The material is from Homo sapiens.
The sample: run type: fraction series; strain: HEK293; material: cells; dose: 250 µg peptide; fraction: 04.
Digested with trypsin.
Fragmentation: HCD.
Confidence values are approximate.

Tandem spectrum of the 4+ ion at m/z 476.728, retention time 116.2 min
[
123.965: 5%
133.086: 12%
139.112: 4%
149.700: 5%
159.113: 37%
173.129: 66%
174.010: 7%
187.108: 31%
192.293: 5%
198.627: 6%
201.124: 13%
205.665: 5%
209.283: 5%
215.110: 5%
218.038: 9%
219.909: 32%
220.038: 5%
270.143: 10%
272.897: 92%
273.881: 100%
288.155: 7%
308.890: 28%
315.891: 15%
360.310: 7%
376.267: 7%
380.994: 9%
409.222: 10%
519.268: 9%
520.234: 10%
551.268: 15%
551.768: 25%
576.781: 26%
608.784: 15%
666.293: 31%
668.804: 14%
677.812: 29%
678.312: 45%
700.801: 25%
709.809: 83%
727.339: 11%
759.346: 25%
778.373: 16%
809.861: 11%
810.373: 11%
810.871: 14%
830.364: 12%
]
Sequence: VSVTVSDDGTLHM(ox)HFSR (confidence 99%)
Theoretical neutral mass: 1902.8894 Da
Matched intensity: 44%
Cleavages seen: 9 of 16
Protein match: RNA-binding protein NOB1 (NOB1, Q9ULX3)
Protein positions: 296-312
Residues the ladder does not order: V1-S2, G9-L11, H12-H14, F15-R17
Peaks accounted for:
m/z 709.809: y12²⁺
m/z 678.312: y12-CH4SO²⁺ isotope
m/z 159.113: a2
m/z 187.108: b2
m/z 666.293: y11²⁺
m/z 677.812: y12-CH4SO²⁺
m/z 576.781: y10-CH4SO²⁺
m/z 700.801: y12-H2O²⁺
m/z 759.346: y13²⁺
m/z 608.784: y10²⁺
m/z 551.268: y9²⁺
m/z 830.364: y6
m/z 809.861: y14²⁺
m/z 270.143: internal-SVT-H2O
m/z 409.222: y3
m/z 519.268: y9-CH4SO²⁺
m/z 288.155: internal-SVT